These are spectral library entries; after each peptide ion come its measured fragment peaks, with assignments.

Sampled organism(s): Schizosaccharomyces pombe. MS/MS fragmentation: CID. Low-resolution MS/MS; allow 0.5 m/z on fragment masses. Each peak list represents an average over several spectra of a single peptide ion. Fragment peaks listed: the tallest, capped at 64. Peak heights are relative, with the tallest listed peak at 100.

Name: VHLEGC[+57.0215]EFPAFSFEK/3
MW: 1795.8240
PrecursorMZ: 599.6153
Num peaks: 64
404.30 2
413.40 66 y7^2 or b7^2
416.60 3
431.10 3
437.50 3
464.00 6
472.90 18
477.90 12 b8-18^2 or y8-18^2
479.10 2
486.90 81 y8^2 or b8^2
487.50 11
510.30 6 y4
534.50 5
535.50 6
542.20 5
543.00 3
545.80 6
546.60 15
552.20 3
560.20 4
562.40 6
563.50 2
564.60 4
567.50 3
569.00 4
569.90 4
571.00 8
573.30 21
574.40 5
578.70 5
579.50 3
581.30 6
582.10 5
583.60 3
584.80 3
586.00 4
587.70 7
588.70 2
590.60 18
591.40 2
636.70 6
644.40 9 b11^2
657.30 8 y5
658.40 2 y5 isotope
678.70 2
688.00 4
692.70 3
696.40 5 b6
720.60 5
721.90 8
726.30 2
727.40 7
728.30 14 y6
729.50 4
794.00 4
817.10 3
825.40 100 y7 or b7
826.40 40
827.50 7
843.10 3
873.60 2
972.50 28 y8 or b8
973.50 12
974.50 3
Reliability: confident

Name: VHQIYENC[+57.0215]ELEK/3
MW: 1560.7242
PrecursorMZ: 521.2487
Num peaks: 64
225.20 30
276.20 20 y2
280.90 28
282.10 18
283.10 46
299.00 21
307.30 96
321.10 23 b5^2
339.60 17 y5^2
341.10 67
365.30 19
371.80 66
372.40 17
385.80 59 b6^2
396.70 52 y6^2
415.90 17
417.20 30
428.30 16
434.40 36
440.30 24
442.80 33 b7^2
443.90 18
452.10 27
458.10 45
461.60 29 y7^2
471.40 20
472.30 20
477.40 21
478.30 77 b4
479.40 24 b4 isotope
480.10 26
485.20 41
486.00 52
489.60 17
493.80 29
494.70 27
534.10 23
542.90 33 y8^2
621.80 36
627.90 20
628.50 17
630.50 21
635.50 27
641.20 54 b5
642.30 25 b5 isotope
644.20 25 b10^2
645.20 17
650.20 25
651.10 33
674.60 46
678.20 62 y5
682.70 17
686.60 22
690.80 25
695.40 17
699.60 38
700.40 44
708.40 100 b11^2
709.20 30
770.30 38 b6
792.30 100 y6
793.60 21
903.30 32
904.40 24
Reliability: confident

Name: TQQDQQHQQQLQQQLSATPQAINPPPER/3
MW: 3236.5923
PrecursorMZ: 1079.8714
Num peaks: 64
498.30 5 y4
595.40 71 y5
596.30 14 y5 isotope
692.40 9 y6-17
709.30 51 y6
710.30 13 y6 isotope
810.80 6
822.50 9 y7
866.20 7
893.90 5
913.40 11
921.80 11
922.80 7
931.20 22 b15^2
931.80 7
956.90 5
966.20 8
974.40 5 b16^2
992.50 10
993.60 9
1001.30 18
1002.30 18
1010.10 32 b17^2
1011.20 7
1021.30 8 y9
1034.90 8
1042.80 19
1044.10 15
1051.50 32 b18-18^2
1052.20 35
1058.90 6 y19^2
1060.80 64 b18^2
1061.70 32
1062.70 27
1118.60 61 y10
1119.60 28 y10 isotope
1120.70 7
1173.70 7
1200.00 9
1208.70 7 b21^2
1209.70 6
1219.60 27 y11
1220.70 14 y11 isotope
1221.70 5
1247.80 13
1256.20 34 b22-18^2
1257.10 18
1265.80 39
1290.80 9 y12
1291.90 6 y12 isotope
1304.70 12
1313.40 58 b23-18^2
1314.30 20
1322.20 100 b23^2
1323.30 34
1360.70 5 y13-17
1363.60 6 b11
1371.10 10 b24^2
1377.70 14 y13
1378.70 11 y13 isotope
1490.90 9 y14
1491.90 10 b12
1492.70 8
1532.30 7 b27^2
Reliability: confident

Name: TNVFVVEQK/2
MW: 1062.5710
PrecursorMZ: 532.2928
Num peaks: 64
199.10 2 b2-17
216.10 31 b2
258.20 3 y2-17
272.30 3
275.20 5 y2
287.10 2 a3
315.20 23 b3
386.30 11 y3-18
387.30 2
404.30 17 y3
417.20 8
418.10 2
424.80 3 y7^2
434.30 3 a4
444.00 2
445.20 8 b4-17
446.30 2 b4-17 isotope
458.10 2
462.20 8 b4
474.30 4
475.30 2
479.80 2
485.30 2 y4-18
486.50 2
488.30 2
492.00 2
497.20 16
498.40 3
499.30 2
500.60 2
501.50 2
503.30 37 y4
504.30 4 y4 isotope
505.70 4
509.60 3
513.60 9
515.10 5
516.20 2
517.20 3
523.60 30 prec-18^2
524.50 4
543.30 3 b5-18
544.30 10 b5-17
561.30 13 b5
562.40 2 b5 isotope
602.40 38 y5
603.30 4 y5 isotope
625.40 3
642.40 4 b6-18
643.40 8 b6-17
644.20 2
660.40 16 b6
661.50 3 b6 isotope
676.40 2
690.50 2
732.40 2 y6-17
749.40 100 y6
750.40 14 y6 isotope
771.40 2 b7-18
772.30 2
789.40 4 b7
848.50 47 y7
849.50 7 y7 isotope
917.50 4 b8
Reliability: confident